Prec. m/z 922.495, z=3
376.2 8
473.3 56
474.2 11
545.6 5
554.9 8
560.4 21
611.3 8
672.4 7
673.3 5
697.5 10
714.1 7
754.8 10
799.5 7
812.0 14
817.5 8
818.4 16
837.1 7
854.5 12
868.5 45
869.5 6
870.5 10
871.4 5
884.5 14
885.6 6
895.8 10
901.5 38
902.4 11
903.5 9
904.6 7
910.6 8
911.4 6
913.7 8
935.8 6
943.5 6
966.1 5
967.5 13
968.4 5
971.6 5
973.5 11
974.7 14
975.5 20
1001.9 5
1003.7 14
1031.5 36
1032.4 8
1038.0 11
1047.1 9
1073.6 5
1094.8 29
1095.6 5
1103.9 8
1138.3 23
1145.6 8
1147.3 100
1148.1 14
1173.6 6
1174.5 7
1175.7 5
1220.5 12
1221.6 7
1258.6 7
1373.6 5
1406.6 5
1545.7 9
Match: [TMT6plex]-AATSEEPTGFSVDSNLLGSLSPK[TMT6plex]
Estimated confidence: high
Modified residues: a TMT 6/10/11-plex tag on the N-terminus and a TMT 6/10/11-plex tag on K23
Chemical formula: C115[13C]8H199N27[15N]2O42
Intensity explained: 46%
Bond coverage: 9 of 22
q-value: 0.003
Species: Homo sapiens
Residues the ladder does not order: A1-E6, P7-G9, S11-V12, D13-L17, S21-P22
Matched peaks: y20^2 or b21^2 1147.3, y2 or b3 473.3, b20-18^2 or y19-18^2 1094.8, b21-18^2 or y20-18^2 1138.3, y3 560.4, b17^2 975.5, b6 818.4, y17^2 974.7, b18^2 1003.7, b10 1220.5, b19-18^2 1038.0, y13 1545.7, b19^2 1047.1, y19^2 or b20^2 1103.9, y6 817.5, y1 376.2, b10 M+1 1221.6, y6-18 799.5, b12 1406.6, b9 1073.6

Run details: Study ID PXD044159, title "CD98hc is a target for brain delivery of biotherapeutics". Organism of origin: Homo sapiens. The digestion used trypsin. Measured on Orbitrap Fusion (CID). Low-resolution MS/MS; allow 0.5 m/z on fragment masses.